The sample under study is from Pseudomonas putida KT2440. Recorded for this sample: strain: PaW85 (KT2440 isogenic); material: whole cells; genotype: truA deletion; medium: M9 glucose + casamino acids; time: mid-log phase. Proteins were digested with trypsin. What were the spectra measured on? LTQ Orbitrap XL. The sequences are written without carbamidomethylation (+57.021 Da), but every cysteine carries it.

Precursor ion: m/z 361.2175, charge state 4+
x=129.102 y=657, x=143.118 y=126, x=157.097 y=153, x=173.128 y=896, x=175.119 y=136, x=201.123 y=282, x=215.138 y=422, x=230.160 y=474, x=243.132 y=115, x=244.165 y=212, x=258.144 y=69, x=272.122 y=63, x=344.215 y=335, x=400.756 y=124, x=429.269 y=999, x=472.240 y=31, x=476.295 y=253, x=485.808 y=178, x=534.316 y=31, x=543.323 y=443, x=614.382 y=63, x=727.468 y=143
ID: SLGVDLGIIDKRR - 0.99
Calculated monoisotopic mass: 1440.8413 Da
Matched intensity: 78%
Protein match: Ribose-phosphate pyrophosphokinase (prs, Q88PX6)
Organism: Pseudomonas putida
Precursor neutral mass: 1440.841 Da
Ion assignments: int GV-CO = 129.102, int GV = 157.097, a2 = 173.128, y1 = 175.119, b2 = 201.123, y3++ = 230.160, b3 = 258.144, int GVD = 272.122, y5++ = 344.215, y6++ = 400.756, y7++ = 429.269, b5 = 472.240, y8++ = 485.808, y9-H2O++ = 534.316, y9++ = 543.323